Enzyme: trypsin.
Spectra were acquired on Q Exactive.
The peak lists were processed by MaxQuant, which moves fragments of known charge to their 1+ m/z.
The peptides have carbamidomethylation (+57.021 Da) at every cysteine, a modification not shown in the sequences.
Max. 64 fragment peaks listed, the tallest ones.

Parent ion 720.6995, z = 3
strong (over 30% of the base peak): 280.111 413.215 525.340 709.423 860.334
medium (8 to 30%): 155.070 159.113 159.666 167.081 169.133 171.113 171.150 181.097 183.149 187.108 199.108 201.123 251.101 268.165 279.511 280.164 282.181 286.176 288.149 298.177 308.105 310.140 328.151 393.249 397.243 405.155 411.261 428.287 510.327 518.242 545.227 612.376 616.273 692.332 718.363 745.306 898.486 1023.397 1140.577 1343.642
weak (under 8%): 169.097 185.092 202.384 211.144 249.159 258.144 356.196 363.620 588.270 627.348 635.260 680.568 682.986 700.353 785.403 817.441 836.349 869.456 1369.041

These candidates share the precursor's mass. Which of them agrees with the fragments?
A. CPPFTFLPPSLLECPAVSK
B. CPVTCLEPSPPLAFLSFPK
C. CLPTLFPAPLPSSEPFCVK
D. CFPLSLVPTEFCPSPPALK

Answer: D, CFPLSLVPTEFCPSPPALK. Matches (b and y ions) = 0 for A, 0 for B, 0 for C and 11 for D.

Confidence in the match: firm, 99%
Matched peaks:
| m/z | ion |
|---|---|
| 428.287 | y4 |
| 525.340 | y5 |
| 612.376 | y6 |
| 709.423 | y7 |
| 869.456 | y8 |
| 1343.642 | y12 |
| 308.105 | b2 |
| 405.155 | b3 |
| 518.242 | b4 |
| 718.363 | b6 |
| 817.441 | b7 |
| 411.261 | y4-17 |
| 298.177 | y6-17(2+) |
| 700.353 | b6-18 |
| 280.111 | a2 |
| 282.181 | int. PAL |
| 310.140 | int. PTE-18 |
| 328.151 | int. PTE |
| 397.243 | int. SLVP |
| 510.327 | int. PLSLV |